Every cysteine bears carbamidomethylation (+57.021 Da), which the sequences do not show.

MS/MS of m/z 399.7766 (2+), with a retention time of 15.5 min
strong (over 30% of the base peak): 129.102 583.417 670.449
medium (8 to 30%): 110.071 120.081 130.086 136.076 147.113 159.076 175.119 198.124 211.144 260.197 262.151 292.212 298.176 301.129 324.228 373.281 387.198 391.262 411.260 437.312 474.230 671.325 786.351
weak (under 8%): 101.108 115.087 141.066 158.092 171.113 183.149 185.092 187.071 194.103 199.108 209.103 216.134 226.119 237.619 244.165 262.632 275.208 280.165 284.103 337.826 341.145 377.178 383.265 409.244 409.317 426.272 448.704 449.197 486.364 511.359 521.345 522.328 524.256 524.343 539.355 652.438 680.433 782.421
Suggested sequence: KSPLILK
ID confidence: 0.99
Molecular formula: C38H71N9O9
Calculated mass: 797.5375 Da
Error: +1.5 ppm
Cleavages seen: 6 of 6
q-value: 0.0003
Protein match: Cardiomyopathy-associated protein 5 (CMYA5, Q8N3K9)
Protein's organism: Homo sapiens
Precursor neutral mass: 797.539 Da
Residues whose order the peaks leave open: none
What each peak is:
- 147.113: y1
- 260.197: y2
- 373.281: y3
- 486.364: y4
- 583.417: y5
- 292.212: y5++
- 670.449: y6
- 216.134: b2
- 426.272: b4
- 539.355: b5
- 652.438: b6
- 129.102: y1-H2O
- 130.086: y1-NH3
- 198.124: b2-H2O
- 199.108: b2-NH3
- 409.244: b4-NH3
- 521.345: b5-H2O
- 522.328: b5-NH3
- 101.108: a1
- 511.359: a5
- 391.262: prec-NH3++
- 280.165: internal SPL-H2O
- 298.176: internal SPL
- 324.228: internal PLI
- 411.260: internal SPLI
- 437.312: internal PLIL
Apparently also in the isolation window: DAPQDFHPDR/3 at m/z 399.85, with y1 175.119, b2 187.071, y3 387.198, y4 524.256, y5 671.325, y6 786.351

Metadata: Biological source: Homo sapiens. The sample: material: right atrium biopsy; clinical group: mitral valve regurgitation; fraction: 7. Proteins were proteolysed with trypsin. Mass spectrometer: Q Exactive. Fragmentation method: HCD.